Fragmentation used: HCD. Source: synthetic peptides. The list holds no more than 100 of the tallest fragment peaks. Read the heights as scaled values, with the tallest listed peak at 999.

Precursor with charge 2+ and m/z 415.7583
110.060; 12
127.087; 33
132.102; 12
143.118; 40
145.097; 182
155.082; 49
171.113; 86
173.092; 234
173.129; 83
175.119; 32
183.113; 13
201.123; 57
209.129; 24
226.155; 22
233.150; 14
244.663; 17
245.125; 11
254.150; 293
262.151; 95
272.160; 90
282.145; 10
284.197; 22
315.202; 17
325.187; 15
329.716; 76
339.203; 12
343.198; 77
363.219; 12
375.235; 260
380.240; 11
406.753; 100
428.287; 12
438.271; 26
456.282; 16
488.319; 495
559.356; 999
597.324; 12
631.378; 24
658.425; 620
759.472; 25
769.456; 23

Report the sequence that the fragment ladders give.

The neutral mass is 829.502 Da for the 2+ precursor at m/z 415.7583.

We read the y series from the C-terminus, starting from water plus a proton (19.018):
y1 175.119: +156.101 = R
y2 262.151: +87.032 = S
y3 375.235: +113.084 = L/I
y4 488.319: +113.084 = L/I
y5 559.356: +71.037 = A
y6 658.425: +99.069 = V
y7 759.472: +101.047 = T
Interval from the last y ion to the full peptide (MH+): 71.04 = A

Take a proton (1.007) as the start and read the b series from the N-terminus:
b2 173.092: +172.085 = a gap that fits A + T (order open)
b3 272.160: +99.068 = V
b4 343.198: +71.038 = A
b5 456.282: +113.084 = L/I
Subtracting water and the last b ion from MH+: 356.22 = a gap, left open

The sequence assigned to this spectrum is ATVALLSR, and its computed mass is 829.502 Da. These steps cannot tell L from I.

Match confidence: 99%
Fragment assignments: int VA-CO = 143.118, a2 = 145.097, b2-H2O = 155.082, int VA = 171.113, b2 = 173.092, int TV-CO = 173.129, y1 = 175.119, int TV-H2O = 183.113, int TV = 201.123, y4++ = 244.663, y2-NH3 = 245.125, b3-H2O = 254.150, y2 = 262.151, b3 = 272.160, int VAL = 284.197, a4 = 315.202, b4-H2O = 325.187, y6++ = 329.716, b4 = 343.198, y3 = 375.235, y7++ = 380.240, precursor-H2O++ = 406.753, a5 = 428.287, b5-H2O = 438.271, b5 = 456.282, y4 = 488.319, y5 = 559.356, y6 = 658.425, y7 = 759.472